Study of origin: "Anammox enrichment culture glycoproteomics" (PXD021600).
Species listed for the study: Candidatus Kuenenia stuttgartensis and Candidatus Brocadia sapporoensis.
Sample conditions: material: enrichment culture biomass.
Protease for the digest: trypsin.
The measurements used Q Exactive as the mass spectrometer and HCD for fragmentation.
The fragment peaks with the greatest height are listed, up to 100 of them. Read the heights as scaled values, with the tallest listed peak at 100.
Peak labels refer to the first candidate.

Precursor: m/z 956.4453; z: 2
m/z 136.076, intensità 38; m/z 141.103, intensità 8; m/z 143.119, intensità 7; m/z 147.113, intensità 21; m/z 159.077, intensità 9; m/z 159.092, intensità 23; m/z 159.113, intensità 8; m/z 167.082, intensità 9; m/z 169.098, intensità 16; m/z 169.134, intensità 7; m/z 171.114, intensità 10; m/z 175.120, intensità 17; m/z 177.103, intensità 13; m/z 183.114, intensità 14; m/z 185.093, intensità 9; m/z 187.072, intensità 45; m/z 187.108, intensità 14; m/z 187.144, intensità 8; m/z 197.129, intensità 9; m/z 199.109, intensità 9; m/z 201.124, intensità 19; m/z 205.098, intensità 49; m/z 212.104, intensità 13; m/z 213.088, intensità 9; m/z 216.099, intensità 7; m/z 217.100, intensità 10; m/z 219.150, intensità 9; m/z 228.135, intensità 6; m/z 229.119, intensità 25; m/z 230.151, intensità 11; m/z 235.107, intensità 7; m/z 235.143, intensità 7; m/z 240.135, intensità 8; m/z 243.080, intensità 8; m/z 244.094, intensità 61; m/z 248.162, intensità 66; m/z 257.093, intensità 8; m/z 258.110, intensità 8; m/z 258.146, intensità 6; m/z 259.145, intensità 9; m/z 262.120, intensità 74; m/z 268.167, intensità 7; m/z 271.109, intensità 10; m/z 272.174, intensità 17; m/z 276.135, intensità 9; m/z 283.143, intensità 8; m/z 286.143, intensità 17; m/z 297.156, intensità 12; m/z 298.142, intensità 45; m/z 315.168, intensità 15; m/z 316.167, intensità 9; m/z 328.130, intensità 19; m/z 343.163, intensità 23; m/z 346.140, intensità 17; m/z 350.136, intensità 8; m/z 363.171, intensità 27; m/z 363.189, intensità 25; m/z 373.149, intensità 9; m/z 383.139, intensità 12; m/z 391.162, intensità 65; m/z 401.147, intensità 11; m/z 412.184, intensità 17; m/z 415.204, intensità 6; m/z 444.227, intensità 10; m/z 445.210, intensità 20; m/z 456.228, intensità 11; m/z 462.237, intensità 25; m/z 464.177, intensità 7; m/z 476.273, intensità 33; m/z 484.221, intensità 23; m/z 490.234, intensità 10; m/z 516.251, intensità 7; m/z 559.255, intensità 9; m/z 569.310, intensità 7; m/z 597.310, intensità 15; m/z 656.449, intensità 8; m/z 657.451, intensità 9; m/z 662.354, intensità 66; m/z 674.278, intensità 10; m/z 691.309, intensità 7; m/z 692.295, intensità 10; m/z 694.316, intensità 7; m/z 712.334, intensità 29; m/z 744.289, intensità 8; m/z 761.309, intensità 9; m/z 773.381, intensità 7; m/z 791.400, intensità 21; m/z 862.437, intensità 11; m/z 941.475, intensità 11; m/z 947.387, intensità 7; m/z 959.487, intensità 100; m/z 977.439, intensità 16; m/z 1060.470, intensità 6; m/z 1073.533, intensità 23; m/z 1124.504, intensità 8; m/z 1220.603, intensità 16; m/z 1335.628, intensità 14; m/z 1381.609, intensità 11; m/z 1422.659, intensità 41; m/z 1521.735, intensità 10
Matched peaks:
| m/z | ion |
|---|---|
| 147.113 | y1 |
| 248.162 | y2 |
| 363.189 | y3 |
| 476.273 | y4 |
| 662.354 | y5 |
| 791.400 | y6 |
| 862.437 | y7 |
| 959.487 | y8 |
| 1073.533 | y9 |
| 1220.603 | y10 |
| 1335.628 | y11 |
| 1422.659 | y12 |
| 1521.735 | y13 |
| 205.098 | b2 |
| 262.120 | b3 |
| 391.162 | b4 |
| 490.234 | b5 |
| 692.295 | b7 |
| 230.151 | y2-H2O |
| 773.381 | y6-H2O |
| 941.475 | y8-H2O |
| 373.149 | b4-H2O |
| 559.255 | b6-H2O |
| 674.278 | b7-H2O |
| 177.103 | a2 |
| 462.237 | a5 |
| 141.103 | int(PA-CO) |
| 159.077 | int(GE-CO) |
| 159.113 | int(VS-CO) |
| 169.098 | int(PA) |
| 187.072 | int(GE) |
| 187.108 | int(VS) |
| 201.124 | int(EV-CO) |
| 212.104 | int(NP) |
| 229.119 | int(EV) |
| 244.094 | int(GGE) |
| 283.143 | int(NPA) |
| 286.143 | int(GEV) |
| 298.142 | int(PAE) |
| 343.163 | int(GGEV) |
| 350.136 | int(SDF) |
| 412.184 | int(NPAE) |
| 464.177 | int(SDFN) |
| 484.221 | int(PAEW) |
| 516.251 | int(WLDT) |
| 597.310 | int(PAEWL) |
| 712.334 | int(PAEWLD) |
| 159.092 | imm W |
Hits:
1. FGGEVSDFNPAEWLDTK 99%
Elemental formula: C87H122N20O29; Calculated monoisotopic mass: 1910.8687 Da; Intensity explained: 68%; Bond coverage: 15 of 16; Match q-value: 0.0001; From protein: 3-oxoacyl-[acyl-carrier-protein] synthase 2 (fabF, Q1PYH6); Taxon: Kuenenia stuttgartiensis; Stretches of unproven order: F1-G2